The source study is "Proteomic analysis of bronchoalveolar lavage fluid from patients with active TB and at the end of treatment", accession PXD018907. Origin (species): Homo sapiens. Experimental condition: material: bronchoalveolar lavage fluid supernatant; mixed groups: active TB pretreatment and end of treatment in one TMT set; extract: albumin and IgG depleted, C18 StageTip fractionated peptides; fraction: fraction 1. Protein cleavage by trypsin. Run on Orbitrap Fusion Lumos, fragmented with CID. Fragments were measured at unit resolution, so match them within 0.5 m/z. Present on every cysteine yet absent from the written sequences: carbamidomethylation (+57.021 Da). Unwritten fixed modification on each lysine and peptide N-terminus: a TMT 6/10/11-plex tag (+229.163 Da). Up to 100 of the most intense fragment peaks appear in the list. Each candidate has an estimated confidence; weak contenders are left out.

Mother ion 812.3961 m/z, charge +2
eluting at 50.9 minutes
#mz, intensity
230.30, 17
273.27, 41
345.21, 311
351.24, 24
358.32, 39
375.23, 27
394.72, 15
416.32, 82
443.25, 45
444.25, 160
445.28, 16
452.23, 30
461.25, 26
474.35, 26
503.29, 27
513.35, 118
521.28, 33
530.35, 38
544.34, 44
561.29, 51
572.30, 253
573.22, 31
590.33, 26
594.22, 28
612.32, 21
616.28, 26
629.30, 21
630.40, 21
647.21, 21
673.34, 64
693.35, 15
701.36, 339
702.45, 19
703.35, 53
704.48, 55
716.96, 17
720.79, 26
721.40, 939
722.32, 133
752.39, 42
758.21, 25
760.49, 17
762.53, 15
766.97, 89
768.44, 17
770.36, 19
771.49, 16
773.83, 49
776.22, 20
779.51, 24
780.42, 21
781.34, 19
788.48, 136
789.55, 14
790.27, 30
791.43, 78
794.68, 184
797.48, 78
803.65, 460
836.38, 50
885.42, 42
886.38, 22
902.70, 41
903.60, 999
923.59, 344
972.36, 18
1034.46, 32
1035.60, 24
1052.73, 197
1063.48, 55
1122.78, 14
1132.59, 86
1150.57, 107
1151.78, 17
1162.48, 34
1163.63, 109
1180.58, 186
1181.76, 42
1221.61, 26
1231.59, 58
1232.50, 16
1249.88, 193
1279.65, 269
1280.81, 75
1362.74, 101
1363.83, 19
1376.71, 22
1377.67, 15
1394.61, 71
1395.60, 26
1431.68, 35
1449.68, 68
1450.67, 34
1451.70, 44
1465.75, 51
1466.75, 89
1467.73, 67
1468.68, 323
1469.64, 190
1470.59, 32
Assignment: DVQESDCSVLSR (high, 99%)
Molecular formula: C62[13C]4H111N18[15N]O26S; Monoisotopic mass: 1622.7773 Da; Cleavages seen: 11 of 11; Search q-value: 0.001; From protein: Histidine-rich glycoprotein (HRG, P04196); Position in protein: 72-83
Annotated peaks:
ion	m/z
b1	345.21
y3-NH3	358.32
y3	375.23
a2	416.32
b2	444.25
b2 13C	445.28
y4	474.35
y5	561.29
b3	572.30
b3 13C	573.22
a4	673.34
b4	701.36
b4 13C	702.45
y6-H2O	703.35
y6-NH3	704.48
y6	721.40
y6 13C	722.32
b5	788.48
b5 13C	789.55
parent-H2O++	803.65
y7	836.38
b6-H2O	885.42
b6	903.60
y8	923.59
y9-H2O	1034.46
y9	1052.73
b7	1063.48
b8-H2O	1132.59
b8	1150.57
y10-H2O	1162.48
y10-NH3	1163.63
y10	1180.58
y10 13C	1181.76
a9	1221.61
b9-H2O	1231.59
b9	1249.88
y11	1279.65
y11 13C	1280.81
b10	1362.74
b10 13C	1363.83
b11-H2O	1431.68
b11	1449.68
b11 13C	1450.67